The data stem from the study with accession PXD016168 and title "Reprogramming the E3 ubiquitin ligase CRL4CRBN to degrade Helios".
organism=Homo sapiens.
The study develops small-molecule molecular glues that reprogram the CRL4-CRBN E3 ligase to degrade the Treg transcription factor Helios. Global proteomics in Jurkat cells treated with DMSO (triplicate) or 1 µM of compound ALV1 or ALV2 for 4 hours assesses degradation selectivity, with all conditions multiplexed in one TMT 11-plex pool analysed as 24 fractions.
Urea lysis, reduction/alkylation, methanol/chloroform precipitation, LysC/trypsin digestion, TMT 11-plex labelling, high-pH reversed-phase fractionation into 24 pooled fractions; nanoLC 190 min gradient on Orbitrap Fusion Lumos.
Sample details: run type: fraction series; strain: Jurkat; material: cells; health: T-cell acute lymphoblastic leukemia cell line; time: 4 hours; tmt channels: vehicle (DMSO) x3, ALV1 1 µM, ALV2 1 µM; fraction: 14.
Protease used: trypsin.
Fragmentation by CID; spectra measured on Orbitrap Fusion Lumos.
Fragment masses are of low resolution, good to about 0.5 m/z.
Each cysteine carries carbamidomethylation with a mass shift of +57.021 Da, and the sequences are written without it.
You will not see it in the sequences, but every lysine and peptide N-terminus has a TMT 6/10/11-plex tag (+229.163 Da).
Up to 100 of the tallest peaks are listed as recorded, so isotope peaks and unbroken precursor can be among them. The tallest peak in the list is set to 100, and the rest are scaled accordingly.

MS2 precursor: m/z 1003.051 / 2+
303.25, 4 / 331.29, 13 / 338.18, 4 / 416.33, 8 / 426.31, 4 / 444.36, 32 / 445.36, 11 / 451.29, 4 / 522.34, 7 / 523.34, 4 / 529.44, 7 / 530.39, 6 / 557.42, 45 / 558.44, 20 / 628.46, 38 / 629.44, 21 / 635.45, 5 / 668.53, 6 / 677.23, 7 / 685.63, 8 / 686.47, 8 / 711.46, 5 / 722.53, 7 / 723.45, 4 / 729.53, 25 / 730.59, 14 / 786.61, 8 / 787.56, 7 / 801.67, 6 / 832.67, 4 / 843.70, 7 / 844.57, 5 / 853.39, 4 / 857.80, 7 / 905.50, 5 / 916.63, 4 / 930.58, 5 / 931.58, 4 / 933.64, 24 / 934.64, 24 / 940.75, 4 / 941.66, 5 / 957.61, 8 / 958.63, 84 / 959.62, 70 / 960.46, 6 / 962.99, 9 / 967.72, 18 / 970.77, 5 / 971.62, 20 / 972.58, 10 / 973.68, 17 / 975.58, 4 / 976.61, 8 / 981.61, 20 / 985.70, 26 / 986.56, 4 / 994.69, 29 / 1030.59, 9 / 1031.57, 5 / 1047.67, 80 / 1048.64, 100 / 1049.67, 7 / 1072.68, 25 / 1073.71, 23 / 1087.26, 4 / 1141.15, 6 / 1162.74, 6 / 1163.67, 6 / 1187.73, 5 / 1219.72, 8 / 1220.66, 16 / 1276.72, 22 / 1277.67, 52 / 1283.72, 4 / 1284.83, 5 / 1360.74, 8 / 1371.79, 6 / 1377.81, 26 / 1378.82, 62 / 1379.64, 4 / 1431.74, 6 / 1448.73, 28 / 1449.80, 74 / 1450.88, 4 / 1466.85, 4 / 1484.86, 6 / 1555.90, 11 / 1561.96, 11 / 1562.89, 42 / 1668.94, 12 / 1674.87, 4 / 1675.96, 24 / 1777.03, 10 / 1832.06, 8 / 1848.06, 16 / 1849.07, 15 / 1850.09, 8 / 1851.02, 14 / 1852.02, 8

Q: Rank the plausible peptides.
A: TLLATGGDNPNSLAIYR
Est. probability: 0.99

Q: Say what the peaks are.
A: 338.18 = y2, 451.29 = y3, 522.34 = y4, 635.45 = y5, 722.53 = y6, 933.64 = y8, 1047.67 = y9, 1162.74 = y10, 1219.72 = y11, 1276.72 = y12, 1377.81 = y13, 1448.73 = y14, 1561.96 = y15, 1674.87 = y16, 331.29 = b1, 444.36 = b2, 557.42 = b3, 628.46 = b4, 729.53 = b5, 786.61 = b6, 843.70 = b7, 958.63 = b8, 1072.68 = b9, 1283.72 = b11, 916.63 = y8-NH3, 1030.59 = y9-NH3, 1360.74 = y13-NH3, 1431.74 = y14-NH3, 426.31 = b2-H2O, 711.46 = b5-H2O, 940.75 = b8-H2O, 1466.85 = b13-NH3, 303.25 = a1, 416.33 = a2, 529.44 = a3, 445.36 = b2 isotope, 558.44 = b3 isotope, 629.44 = b4 isotope, 723.45 = y6 isotope, 730.59 = b5 isotope, 844.57 = b7 isotope, 1031.57 = y9-NH3 isotope

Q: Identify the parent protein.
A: DDB1- and CUL4-associated factor 12 (DCAF12, Q5T6F0), residues 153 to 169.